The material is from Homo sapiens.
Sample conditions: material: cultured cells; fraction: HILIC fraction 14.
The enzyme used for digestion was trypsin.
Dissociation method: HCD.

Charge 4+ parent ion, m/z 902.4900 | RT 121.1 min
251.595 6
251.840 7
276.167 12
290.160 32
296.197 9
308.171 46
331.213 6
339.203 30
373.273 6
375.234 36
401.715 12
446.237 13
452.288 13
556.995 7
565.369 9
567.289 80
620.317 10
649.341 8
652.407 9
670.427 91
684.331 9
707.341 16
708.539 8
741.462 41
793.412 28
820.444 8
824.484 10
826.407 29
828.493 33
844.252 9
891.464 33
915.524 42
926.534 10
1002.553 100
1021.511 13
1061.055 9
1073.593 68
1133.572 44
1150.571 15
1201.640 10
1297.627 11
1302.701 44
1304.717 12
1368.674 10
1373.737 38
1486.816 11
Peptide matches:
  HAVPTNSLAGNAYALTSPLQLLATQASSSAPVVVTR at M+1 (90%)
Modifications: none; Elemental formula: C158H261N45O51; Monoisotopic mass: 3604.9213 Da; Share of listed intensity explained: 83%; Backbone bonds with an ion: 18 of 35; Protein's organism: Homo sapiens; Observed mass: 3605.931 Da (M+1 peak); Order taken from the database: H1-V3, P4-N6, L8-A9, G10-A12, Y13-A14, L15-L21, P31-V33, T35-R36
Peak identities: {"276.167": "y2", "290.160": "b3-H2O", "296.197": "internal PVV", "308.171": "b3", "339.203": "internal PLQ", "375.234": "y3", "401.715": "b8-H2O++", "446.237": "b9++", "452.288": "internal PLQL", "565.369": "internal PLQLL", "567.289": "b12++", "620.317": "b6", "652.407": "y6-H2O", "670.427": "y6", "684.331": "b14++", "707.341": "b7", "741.462": "y7", "826.407": "b17-NH3++", "828.493": "y8", "891.464": "b9", "915.524": "y9", "1002.553": "y10", "1073.593": "y11", "1133.572": "b12", "1201.640": "y12", "1302.701": "y13", "1373.737": "y14", "1486.816": "y15"}